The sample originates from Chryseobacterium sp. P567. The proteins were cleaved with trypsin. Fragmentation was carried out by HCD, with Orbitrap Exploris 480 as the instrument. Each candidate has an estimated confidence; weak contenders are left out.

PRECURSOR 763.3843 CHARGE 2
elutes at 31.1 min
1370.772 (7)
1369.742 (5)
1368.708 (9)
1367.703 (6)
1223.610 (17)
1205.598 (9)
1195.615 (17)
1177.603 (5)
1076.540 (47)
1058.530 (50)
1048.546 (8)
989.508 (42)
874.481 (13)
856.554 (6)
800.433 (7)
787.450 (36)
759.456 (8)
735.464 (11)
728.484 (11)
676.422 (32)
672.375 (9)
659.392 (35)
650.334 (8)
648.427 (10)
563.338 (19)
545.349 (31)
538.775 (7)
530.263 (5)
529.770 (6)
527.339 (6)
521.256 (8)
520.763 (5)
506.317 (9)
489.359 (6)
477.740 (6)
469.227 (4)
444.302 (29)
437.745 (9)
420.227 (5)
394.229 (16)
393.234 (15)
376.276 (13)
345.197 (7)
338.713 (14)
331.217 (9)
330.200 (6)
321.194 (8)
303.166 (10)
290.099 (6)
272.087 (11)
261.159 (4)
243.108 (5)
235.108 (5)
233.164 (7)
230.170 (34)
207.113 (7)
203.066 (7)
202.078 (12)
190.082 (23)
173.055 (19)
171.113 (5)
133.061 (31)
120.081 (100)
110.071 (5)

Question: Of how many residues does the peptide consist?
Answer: 12 residues long.

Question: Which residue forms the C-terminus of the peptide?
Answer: Asparagine (N)

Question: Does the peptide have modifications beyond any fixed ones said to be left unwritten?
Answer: Reportable modification: yes; a TMT 6/10/11-plex tag on the N-terminus.

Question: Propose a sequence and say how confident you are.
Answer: (+229.16)-TLTNQSDSFLGN (highly likely)

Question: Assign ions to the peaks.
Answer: {"120.081": "immonium F", "1058.530": "b8-18", "1076.540": "b8", "989.508": "b7", "787.450": "b5", "659.392": "b4", "230.170": "intact tag", "545.349": "b3", "133.061": "y1", "444.302": "b2", "190.082": "y2", "173.055": "y2-17", "1223.610": "b9", "1195.615": "a9", "874.481": "b6", "272.087": "int. SDS-18", "303.166": "y3", "1205.598": "b9-18", "331.217": "b1", "759.456": "a5", "1048.546": "a8", "207.113": "int. SF-28", "203.066": "int. SD", "233.164": "int. FL-28", "527.339": "b3-18", "290.099": "int. SDS", "171.113": "int. LG", "235.108": "int. SF", "243.108": "int. NQ", "261.159": "int. FL"}

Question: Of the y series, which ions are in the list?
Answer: y1, y2 and y3.